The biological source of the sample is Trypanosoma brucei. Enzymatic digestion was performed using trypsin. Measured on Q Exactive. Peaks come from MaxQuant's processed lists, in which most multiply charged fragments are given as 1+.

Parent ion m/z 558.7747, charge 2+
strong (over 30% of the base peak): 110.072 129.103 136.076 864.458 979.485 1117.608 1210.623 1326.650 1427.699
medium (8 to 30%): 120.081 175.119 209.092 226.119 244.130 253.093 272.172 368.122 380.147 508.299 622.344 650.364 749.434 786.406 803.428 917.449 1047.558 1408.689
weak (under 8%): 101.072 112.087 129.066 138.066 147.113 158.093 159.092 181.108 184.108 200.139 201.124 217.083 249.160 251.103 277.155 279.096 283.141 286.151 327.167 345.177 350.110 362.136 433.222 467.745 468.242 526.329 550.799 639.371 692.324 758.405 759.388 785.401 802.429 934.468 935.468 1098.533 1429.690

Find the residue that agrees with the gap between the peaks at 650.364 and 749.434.
The gap is 99.070, which matches valine (V), residue mass 99.068.

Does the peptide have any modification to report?
No, none.

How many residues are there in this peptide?
The peptide is 9 residues long.

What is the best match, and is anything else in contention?
1. HDDVSLFQR | confident, 99%

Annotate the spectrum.
Q immonium (101.072); H immonium (110.072); R-NH3 immonium (112.087); F immonium (120.081); y1-NH3 (158.093); y1 (175.119); b2 (253.093); y2-NH3 (286.151); b3-H2O (350.110); b3 (368.122); y3-NH3 (433.222); y5 (650.364); y6 (749.434); y7 (864.458); y8 (979.485)

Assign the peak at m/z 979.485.
m/z 979.485 is labelled y8, which refers to the last 8 residues (DDVSLFQR), charge 1+.